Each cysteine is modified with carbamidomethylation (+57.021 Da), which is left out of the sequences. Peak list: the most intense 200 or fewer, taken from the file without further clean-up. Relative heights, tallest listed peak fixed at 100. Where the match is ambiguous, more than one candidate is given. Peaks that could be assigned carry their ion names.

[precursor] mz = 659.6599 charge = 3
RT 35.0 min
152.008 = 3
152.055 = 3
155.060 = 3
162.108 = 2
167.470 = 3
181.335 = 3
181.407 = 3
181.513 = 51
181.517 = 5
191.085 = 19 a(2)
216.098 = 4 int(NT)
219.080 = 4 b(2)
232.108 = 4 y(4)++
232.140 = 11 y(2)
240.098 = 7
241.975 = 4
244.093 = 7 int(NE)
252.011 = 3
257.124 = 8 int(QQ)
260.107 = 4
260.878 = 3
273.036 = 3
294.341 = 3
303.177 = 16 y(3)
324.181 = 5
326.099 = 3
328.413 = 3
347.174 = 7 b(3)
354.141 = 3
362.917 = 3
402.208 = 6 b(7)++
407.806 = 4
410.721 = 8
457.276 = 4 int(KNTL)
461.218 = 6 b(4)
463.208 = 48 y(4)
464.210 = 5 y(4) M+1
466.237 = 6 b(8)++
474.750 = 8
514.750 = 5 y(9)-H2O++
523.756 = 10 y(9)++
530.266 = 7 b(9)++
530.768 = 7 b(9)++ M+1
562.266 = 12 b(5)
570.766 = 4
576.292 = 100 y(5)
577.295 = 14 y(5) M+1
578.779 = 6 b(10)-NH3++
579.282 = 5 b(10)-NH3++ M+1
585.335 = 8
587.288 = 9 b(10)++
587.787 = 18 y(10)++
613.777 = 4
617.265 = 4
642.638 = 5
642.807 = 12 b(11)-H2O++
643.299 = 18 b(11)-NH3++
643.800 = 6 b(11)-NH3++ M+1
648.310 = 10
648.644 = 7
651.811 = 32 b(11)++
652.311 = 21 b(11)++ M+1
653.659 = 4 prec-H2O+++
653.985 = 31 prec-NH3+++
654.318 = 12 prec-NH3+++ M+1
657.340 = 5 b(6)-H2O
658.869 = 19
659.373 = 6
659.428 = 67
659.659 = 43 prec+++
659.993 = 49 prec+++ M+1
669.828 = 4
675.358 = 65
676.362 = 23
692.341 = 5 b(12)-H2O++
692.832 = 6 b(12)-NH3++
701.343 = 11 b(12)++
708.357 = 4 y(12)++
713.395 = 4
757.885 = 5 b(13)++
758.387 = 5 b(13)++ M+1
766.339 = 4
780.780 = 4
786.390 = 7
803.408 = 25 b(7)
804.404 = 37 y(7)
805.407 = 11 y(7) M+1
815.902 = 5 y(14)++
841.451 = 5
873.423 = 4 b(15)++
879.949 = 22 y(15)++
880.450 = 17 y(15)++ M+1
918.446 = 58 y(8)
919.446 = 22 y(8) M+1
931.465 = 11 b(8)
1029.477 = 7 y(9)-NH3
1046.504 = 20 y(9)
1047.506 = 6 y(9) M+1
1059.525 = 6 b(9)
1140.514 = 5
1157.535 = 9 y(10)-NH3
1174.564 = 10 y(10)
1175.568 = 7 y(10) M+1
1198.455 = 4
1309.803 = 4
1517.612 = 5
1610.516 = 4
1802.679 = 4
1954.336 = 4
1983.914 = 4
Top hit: SMKNTLQQQNEVLCAGR
Estimated confidence: near certain
Modified residues: only the fixed ones
Mass error: +0.6 ppm
Bond coverage: 13 of 16
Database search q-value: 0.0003
Order not fixed by the main ion series: S1-M2, L6-Q7, G16-R17

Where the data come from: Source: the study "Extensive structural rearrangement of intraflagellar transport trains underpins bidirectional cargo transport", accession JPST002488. The sample derives from Chlamydomonas reinhardtii. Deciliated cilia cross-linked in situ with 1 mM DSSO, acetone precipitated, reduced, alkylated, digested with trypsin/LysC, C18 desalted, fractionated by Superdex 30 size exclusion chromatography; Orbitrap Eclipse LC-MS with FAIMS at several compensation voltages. Experimental condition: strain: CC-4422 (dhc1b-3, mt+); genotype: dhc1b-3 temperature-sensitive dynein-2 heavy chain mutant; material: cilia; treatment: 34 °C for 10 hours, in situ DSSO cross-linking; medium: Tris-acetate-phosphate (TAP); extract: DSSO cross-linked peptides, size exclusion chromatography fraction; fraction: SEC B12. The digestion used trypsin. Acquisition instrument: Orbitrap Eclipse.